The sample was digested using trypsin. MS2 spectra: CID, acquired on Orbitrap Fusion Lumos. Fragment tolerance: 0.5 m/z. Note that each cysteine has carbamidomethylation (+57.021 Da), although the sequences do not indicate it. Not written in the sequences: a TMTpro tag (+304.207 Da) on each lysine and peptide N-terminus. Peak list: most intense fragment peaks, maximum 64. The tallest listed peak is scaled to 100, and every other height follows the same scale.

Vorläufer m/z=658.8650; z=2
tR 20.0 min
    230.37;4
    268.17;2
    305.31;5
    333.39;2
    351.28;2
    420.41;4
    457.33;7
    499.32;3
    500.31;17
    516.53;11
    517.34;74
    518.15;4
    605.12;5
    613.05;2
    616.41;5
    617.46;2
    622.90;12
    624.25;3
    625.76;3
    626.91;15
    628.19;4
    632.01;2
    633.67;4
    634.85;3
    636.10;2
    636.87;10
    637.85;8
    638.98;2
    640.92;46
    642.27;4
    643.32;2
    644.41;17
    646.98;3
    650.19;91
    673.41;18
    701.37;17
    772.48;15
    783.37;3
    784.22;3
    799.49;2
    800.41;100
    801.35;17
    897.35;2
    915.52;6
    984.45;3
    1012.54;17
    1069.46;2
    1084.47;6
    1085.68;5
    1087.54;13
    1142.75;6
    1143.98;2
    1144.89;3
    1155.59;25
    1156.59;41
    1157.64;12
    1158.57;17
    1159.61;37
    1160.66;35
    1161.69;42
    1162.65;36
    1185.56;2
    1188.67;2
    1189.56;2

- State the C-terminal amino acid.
  R (arginine).

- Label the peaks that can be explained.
  800.41 b5; 650.19 precursor-H2O 2+; 517.34 y5; 673.41 y7; 500.31 y5-NH3; 644.41 b3; 701.37 b4; 772.48 a5; 516.53 b2; 1142.75 b9; 915.52 y9; 420.41 y4; 518.15 y5 isotope; 984.45 b7; 333.39 y3

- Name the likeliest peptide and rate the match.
  PNQGVPSTGR (near certain, 99%)

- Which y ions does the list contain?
  y3, y4, y5, y7 and y9.

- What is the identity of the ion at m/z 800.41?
  m/z: 800.41 | Ion: b5 | Description: the first 5 residues (PNQGV), charge 1+

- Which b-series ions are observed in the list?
  b2, b3, b4, b5, b7 and b9.